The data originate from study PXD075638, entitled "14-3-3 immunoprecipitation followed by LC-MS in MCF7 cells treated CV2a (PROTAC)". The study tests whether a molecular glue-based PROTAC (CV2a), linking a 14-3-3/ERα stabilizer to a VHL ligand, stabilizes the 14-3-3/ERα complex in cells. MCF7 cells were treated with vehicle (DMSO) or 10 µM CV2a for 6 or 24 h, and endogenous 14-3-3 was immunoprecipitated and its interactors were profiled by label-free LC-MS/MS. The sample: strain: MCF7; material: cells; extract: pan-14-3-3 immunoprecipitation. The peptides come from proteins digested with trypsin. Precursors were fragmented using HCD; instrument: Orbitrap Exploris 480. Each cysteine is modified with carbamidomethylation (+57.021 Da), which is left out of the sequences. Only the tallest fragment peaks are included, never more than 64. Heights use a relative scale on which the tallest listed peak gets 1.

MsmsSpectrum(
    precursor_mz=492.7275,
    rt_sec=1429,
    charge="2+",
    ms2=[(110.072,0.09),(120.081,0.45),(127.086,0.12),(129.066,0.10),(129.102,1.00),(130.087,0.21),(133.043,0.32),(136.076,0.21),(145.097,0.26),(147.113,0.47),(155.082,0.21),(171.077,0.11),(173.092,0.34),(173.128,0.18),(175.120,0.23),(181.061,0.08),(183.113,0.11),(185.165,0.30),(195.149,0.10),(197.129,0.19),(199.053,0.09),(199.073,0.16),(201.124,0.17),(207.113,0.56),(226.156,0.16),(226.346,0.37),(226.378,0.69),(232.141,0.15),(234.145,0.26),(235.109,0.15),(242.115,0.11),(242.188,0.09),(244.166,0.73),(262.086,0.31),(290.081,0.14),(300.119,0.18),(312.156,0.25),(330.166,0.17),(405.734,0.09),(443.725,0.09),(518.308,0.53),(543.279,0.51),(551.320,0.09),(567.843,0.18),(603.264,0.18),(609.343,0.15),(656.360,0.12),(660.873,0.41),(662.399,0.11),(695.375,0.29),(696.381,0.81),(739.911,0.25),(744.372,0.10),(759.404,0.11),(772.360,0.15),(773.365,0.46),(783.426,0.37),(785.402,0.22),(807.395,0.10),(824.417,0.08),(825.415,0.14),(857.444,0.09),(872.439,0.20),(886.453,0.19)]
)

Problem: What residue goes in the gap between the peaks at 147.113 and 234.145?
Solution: A gap of 87.032 fits serine (S), residue mass 87.032.

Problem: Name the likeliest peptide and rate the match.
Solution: CESGGFLSK
Probability: 0.99

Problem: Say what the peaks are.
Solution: 147.113 (y1+), 234.145 (y2+), 551.320 (y5+), 695.375 (y7+), 824.417 (y8+), 290.081 (b2+), 129.102 (y1-H2O+), 130.087 (y1-NH3+), 807.395 (y8-NH3+), 133.043 (a1+), 262.086 (a2+), 120.081 (imm F)

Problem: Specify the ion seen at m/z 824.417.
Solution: m/z 824.417 corresponds to y8+, i.e. the last 8 residues (ESGGFLSK), charge 1+.